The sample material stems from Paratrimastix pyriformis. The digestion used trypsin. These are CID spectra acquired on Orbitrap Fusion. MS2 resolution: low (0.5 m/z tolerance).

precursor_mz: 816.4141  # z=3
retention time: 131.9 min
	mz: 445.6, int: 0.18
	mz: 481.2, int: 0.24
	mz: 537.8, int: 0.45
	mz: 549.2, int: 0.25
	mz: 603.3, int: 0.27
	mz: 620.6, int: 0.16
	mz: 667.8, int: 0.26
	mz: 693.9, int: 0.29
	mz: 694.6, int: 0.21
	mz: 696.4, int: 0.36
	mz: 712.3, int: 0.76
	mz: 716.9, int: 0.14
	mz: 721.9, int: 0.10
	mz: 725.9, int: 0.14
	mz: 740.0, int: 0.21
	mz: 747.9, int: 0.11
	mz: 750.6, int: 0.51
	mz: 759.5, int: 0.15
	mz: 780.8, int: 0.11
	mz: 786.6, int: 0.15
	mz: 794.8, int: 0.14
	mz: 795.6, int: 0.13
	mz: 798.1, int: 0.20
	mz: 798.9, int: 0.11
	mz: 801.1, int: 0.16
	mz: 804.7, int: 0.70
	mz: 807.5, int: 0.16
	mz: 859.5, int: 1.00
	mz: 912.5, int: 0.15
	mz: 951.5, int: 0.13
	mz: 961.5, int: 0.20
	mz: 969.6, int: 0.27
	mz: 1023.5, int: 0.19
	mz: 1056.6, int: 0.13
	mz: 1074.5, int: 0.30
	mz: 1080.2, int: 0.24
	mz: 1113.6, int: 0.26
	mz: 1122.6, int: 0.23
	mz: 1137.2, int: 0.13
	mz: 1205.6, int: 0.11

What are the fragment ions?
b9++ 537.8, y4 549.2, b10++ 603.3, b11++ 667.8, b12++ 696.4, y5 712.3, b13++ 740.0, b14-H2O++ 759.5, b16-H2O++ 859.5, y7 912.5, b8 961.5, y8 969.6, b18++ 1023.5, b9-H2O or y9 1056.6, b9 1074.5, b19++ 1080.2, y10 1113.6, b20++ 1137.2, b10 1205.6

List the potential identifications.
1. [TMT6plex]-FLGNSAAALMEGSGTVYM[Oxidation]INR: 0.99

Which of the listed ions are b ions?
b8, b9, b10, b11, b12, b13, b18, b19 and b20.

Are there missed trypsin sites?
None present.

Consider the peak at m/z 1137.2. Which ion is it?
m/z 1137.2 is b20++: the first 20 residues (FLGNSAAALMEGSGTVYMIN), charge 2+.

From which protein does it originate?
Oxysterol-binding protein-related protein 8 (PAPYR_5827, A0ABQ8UJ28), residues 210 to 230.